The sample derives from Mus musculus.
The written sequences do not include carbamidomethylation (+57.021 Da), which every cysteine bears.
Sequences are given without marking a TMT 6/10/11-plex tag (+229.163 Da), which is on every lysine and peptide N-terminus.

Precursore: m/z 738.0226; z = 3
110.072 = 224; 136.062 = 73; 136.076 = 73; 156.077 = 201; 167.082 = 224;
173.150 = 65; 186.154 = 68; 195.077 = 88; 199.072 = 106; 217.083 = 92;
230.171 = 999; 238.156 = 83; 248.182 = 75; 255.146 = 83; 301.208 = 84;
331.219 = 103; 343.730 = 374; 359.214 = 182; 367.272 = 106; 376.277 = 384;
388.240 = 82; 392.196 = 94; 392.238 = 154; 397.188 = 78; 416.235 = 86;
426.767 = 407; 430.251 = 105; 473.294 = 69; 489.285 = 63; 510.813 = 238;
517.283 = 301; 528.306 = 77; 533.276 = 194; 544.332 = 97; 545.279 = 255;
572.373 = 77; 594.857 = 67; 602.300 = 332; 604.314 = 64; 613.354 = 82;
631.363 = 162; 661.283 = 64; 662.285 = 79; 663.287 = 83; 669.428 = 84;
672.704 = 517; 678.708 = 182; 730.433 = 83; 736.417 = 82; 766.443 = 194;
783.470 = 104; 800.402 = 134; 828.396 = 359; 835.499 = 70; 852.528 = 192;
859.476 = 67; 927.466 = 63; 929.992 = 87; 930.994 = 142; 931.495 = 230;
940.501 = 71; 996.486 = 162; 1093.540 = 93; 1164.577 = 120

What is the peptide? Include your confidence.
1. EGEGPEVS[+79.9663]PAPS[+79.9663]PGRK | secure, 99%

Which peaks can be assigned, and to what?
376.277 y1 | 343.730 y4(2+) | 359.214 b1 | 416.235 b2 | 545.279 b3 | 602.300 b4 | 828.396 b6 | 927.466 b7 | 572.373 y3-17 | 669.428 y4-17 | 852.528 y6-98 | 426.767 y6-98(2+) | 510.813 y8-98(2+) | 996.486 b8-98 | 1093.540 b9-98 | 1164.577 b10-98 | 331.219 a1 | 388.240 a2 | 517.283 a3 | 800.402 a6 | 230.171 intact tag

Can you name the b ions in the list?
b1, b2, b3, b4, b6 and b7.